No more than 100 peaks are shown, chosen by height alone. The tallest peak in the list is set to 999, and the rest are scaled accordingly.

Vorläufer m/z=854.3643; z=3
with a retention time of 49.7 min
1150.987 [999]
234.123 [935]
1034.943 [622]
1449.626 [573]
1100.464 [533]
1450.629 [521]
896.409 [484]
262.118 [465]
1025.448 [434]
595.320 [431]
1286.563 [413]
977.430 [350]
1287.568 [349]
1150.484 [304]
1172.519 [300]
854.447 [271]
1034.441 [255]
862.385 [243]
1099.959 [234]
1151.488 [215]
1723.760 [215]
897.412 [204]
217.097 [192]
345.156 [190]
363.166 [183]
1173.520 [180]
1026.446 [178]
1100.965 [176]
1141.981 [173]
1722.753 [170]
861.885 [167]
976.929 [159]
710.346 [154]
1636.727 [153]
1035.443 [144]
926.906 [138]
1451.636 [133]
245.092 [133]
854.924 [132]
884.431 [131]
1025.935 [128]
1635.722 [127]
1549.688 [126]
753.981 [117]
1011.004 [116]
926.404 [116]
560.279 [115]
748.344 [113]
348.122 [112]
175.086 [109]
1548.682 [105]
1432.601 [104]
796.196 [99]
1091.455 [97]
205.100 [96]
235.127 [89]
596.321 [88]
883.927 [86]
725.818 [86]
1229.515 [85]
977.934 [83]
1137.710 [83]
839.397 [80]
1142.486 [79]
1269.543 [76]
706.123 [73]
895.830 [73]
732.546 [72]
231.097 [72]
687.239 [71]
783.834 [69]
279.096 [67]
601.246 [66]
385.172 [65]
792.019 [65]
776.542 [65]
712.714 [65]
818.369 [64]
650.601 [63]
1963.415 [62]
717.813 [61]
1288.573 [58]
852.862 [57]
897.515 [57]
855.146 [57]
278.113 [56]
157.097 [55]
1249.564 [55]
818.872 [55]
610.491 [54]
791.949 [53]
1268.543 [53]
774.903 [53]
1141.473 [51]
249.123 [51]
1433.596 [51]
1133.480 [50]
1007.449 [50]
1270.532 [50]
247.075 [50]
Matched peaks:
internal TE: 231.097
a2: 234.123
a2 isotope: 235.127
b2-NH3: 245.092
internal MD: 247.075
internal FT: 249.123
b2: 262.118
internal YN: 278.113
internal DY: 279.096
b3-H2O: 345.156
internal TMD: 348.122
b3: 363.166
y4: 595.320
y4 isotope: 596.321
y5: 710.346
y13(2+): 818.369
y13(2+) isotope: 818.872
y6: 839.397
y14(2+): 861.885
y14(2+) isotope: 862.385
y7: 896.409
y7 isotope: 897.412
y15(2+): 926.404
y15(2+) isotope: 926.906
y16(2+): 976.929
y16(2+) isotope: 977.430
y16(2+) 2nd isotope: 977.934
y8-H2O: 1007.449
y8: 1025.448
y17-NH3(2+): 1025.935
y8 isotope: 1026.446
y17(2+): 1034.441
y17(2+) isotope: 1034.943
y17(2+) 2nd isotope: 1035.443
y18-NH3(2+): 1091.455
y18(2+): 1099.959
y18(2+) isotope: 1100.464
y18(2+) 2nd isotope: 1100.965
y19-H2O(2+): 1141.473
y19-NH3(2+): 1141.981
y19-NH3(2+) isotope: 1142.486
y19(2+): 1150.484
y9: 1172.519
y9 isotope: 1173.520
y10-H2O: 1268.543
y10-NH3: 1269.543
y10: 1286.563
y10 isotope: 1287.568
y10 2nd isotope: 1288.573
y11-NH3: 1432.601
y11-NH3 isotope: 1433.596
y11: 1449.626
y11 isotope: 1450.629
y11 2nd isotope: 1451.636
y12: 1548.682
y12 isotope: 1549.688
y13: 1635.722
y13 isotope: 1636.727
y14: 1722.753
y14 isotope: 1723.760
Best hit: NFTMDTESSVYNFEGEDYREK 99%
Mods: none
Molecular formula: C110H157N27O42S
Theoretical neutral mass: 2560.0700 Da
Error: +0.4 ppm
Share of listed intensity explained: 74%
Cleavages seen: 16 of 20
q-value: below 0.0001
From protein: SWI/SNF-related matrix-associated actin-dependent regulator of chromatin subfamily A member 5 (SMARCA5, O60264)
Observed mass: 2560.071 Da
Order not fixed by the main ion series: N1-F2, Y18-K21

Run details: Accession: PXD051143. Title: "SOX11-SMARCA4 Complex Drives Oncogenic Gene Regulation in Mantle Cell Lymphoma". Species: Homo sapiens. Proximity labeling (BioID2) was used to identify nuclear proteins that interact with the SOX11 transcription factor in a mantle cell lymphoma cell line. Cells expressing doxycycline-inducible BioID2-SOX11 fusion or BioID2 alone were biotin-labelled, and biotinylated nuclear proteins were pulled down with streptavidin, with three biological replicates per condition. Recorded for this sample: strain: JVM2; material: nuclear protein extract; genotype: BioID2-SOX11 fusion; treatment: doxycycline 0.1 ug/mL and biotin 50 uM; time: 24 h; extract: streptavidin pull-down of biotinylated proteins. Cleavage enzyme: trypsin. Which instrument and fragmentation? Orbitrap Fusion Lumos and HCD.